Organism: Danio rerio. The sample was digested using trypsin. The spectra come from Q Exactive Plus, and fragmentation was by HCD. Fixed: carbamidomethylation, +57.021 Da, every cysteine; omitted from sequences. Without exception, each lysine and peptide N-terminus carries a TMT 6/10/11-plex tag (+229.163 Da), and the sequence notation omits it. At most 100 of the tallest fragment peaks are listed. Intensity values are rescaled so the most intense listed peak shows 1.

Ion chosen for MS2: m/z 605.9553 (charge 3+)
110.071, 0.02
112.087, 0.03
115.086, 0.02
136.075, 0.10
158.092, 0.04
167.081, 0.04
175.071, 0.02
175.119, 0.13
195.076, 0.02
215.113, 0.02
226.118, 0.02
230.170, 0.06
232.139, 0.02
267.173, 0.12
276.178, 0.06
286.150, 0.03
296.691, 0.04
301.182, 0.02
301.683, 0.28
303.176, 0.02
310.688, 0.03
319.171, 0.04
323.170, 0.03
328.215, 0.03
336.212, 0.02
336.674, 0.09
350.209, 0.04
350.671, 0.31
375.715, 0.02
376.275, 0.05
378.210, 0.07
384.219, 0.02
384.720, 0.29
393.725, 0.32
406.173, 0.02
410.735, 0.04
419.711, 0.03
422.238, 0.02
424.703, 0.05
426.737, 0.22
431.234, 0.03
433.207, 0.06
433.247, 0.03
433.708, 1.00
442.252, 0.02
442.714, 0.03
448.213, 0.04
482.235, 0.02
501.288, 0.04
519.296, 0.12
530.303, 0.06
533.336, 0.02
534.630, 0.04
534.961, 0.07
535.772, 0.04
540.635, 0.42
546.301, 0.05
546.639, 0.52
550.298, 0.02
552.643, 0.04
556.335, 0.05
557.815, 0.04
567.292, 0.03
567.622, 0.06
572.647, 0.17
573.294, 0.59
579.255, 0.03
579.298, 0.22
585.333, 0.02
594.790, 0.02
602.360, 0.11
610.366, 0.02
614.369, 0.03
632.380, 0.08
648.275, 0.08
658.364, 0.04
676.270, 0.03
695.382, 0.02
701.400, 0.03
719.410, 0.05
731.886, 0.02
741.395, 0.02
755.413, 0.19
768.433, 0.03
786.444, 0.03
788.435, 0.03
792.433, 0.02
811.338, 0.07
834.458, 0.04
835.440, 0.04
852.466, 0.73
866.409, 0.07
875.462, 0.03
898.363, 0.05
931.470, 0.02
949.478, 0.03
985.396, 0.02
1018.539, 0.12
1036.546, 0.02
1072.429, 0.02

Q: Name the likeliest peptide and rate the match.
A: FRS(+79.97)PS(+79.97)PPQVQAGR, 99%

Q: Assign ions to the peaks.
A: imm. R-NH3 at 112.087; y(1)-NH3 at 158.092; y(1) at 175.119; y(2)-NH3 at 215.113; PQ internal at 226.118; cleaved tag at 230.170; y(2) at 232.139; b(2)²⁺ at 267.173; y(3)-NH3 at 286.150; b(3)-H3PO4²⁺ at 301.683; y(3) at 303.176; PPQ internal at 323.170; b(4)-H3PO4²⁺ at 350.209; b(3)²⁺ at 350.671; y(7)²⁺ at 378.210; PPQV internal at 422.238; y(8)²⁺ at 426.737; y(4) at 431.234; b(5)-H3PO4²⁺ at 433.708; b(6)-H3PO4²⁺ at 482.235; y(5) at 530.303; b(2) at 533.336; PPQVQ internal at 550.298; precursor-H3PO4³⁺ at 573.294; b(8)-H3PO4²⁺ at 594.790; b(3)-H3PO4 at 602.360; y(6) at 658.364; y(7) at 755.413; y(8)-NH3 at 835.440; y(8) at 852.466; b(5)-H3PO4 at 866.409; y(10)-H3PO4 at 1018.539

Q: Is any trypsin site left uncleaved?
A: Uncut after R2; total 1.

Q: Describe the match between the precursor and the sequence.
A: Compared with the calculated m/z (605.9550), the error amounts to +0.4 ppm.

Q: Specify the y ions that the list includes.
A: y1, y2, y3, y4, y5, y6, y7 and y8.